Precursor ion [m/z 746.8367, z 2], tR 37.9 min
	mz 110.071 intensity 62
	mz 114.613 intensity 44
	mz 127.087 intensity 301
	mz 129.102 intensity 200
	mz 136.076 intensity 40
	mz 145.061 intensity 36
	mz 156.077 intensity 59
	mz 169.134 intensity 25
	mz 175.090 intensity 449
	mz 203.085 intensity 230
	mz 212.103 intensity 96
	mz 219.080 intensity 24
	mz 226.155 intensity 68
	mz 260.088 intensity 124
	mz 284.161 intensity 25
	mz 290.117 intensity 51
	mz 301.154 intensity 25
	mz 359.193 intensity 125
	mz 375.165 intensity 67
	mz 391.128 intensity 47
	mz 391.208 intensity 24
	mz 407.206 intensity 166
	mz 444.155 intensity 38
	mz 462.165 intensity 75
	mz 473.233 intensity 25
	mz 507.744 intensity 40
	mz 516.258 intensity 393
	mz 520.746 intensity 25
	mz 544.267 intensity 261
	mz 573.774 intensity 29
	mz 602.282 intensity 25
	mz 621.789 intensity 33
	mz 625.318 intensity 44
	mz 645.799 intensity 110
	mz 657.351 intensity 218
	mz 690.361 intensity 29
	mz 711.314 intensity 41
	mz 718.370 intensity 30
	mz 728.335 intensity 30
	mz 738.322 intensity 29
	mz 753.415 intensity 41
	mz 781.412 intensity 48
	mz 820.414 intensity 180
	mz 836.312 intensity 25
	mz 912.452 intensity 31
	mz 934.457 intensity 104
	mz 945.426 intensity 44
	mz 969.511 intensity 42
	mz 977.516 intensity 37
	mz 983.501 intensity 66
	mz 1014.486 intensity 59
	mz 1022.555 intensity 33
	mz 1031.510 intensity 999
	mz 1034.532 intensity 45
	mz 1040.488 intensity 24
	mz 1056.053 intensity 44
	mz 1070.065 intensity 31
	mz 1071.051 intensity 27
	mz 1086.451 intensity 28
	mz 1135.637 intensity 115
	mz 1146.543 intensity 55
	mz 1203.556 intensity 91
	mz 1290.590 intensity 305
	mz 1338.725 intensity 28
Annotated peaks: 110.071 imm. H; 136.076 imm. Y; 145.061 internal SG; 175.090 a2; 203.085 b2; 212.103 internal PN; 219.080 internal MS; 260.088 internal SGD; 290.117 b3; 375.165 internal PNY; 391.128 internal MSGD; 407.206 y3; 444.155 b5-H2O; 462.165 b5; 507.744 y8-NH3 2+; 516.258 y8 2+; 544.267 y4; 573.774 y9 2+; 602.282 y10 2+; 621.789 b11 2+; 645.799 y11 2+; 657.351 y5; 711.314 y12 2+; 738.322 precursor-NH3 2+; 781.412 internal PNYLHR; 820.414 y6; 934.457 y7; 1014.486 y8-NH3; 1031.510 y8; 1146.543 y9; 1203.556 y10; 1290.590 y11
Candidates, best first: {"AMSGDPNYLHRMT": "almost certain"}
PTMs: none; Molecular formula: C62H97N19O20S2; Error: -0.7 ppm; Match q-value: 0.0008; Source protein: Serine/threonine-protein phosphatase 2A 65 kDa regulatory subunit A alpha isoform (PPP2R1A, P30153); Residues: 488-500; Order taken from the database: M12-T13

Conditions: Species in the dataset: Escherichia coli and Homo sapiens. Conditions of this sample: strain: A549; material: cells. Note that the peptides were measured with no protease digestion. The spectra come from Orbitrap Exploris 480, and fragmentation was by HCD.